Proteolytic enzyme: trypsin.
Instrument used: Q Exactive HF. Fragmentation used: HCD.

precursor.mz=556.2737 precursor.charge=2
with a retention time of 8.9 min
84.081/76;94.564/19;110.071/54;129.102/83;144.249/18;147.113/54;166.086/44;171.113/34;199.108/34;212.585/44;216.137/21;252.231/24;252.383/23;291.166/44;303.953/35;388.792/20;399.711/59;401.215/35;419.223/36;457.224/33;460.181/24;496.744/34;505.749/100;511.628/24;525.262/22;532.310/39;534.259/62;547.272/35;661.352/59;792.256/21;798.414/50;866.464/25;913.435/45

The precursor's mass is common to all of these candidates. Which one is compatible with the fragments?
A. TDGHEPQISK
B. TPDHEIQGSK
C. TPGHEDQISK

B, sequence TPDHEIQGSK. Totals of matched b and y ions: 2 for A, 11 for B and 5 for C.

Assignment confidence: 99%
Peak assignments:
mz,ion
84.081,imm(K-NH3)
110.071,imm(H)
129.102,y1-H2O
147.113,y1
171.113,a2
199.108,b2
216.137,y2-H2O
291.166,y3
399.711,y7 2+
401.215,y4-H2O
419.223,y4
457.224,y8 2+
496.744,y9-H2O 2+
505.749,y9 2+
532.310,y5
547.272,precursor-H2O 2+
661.352,y6
798.414,y7
913.435,y8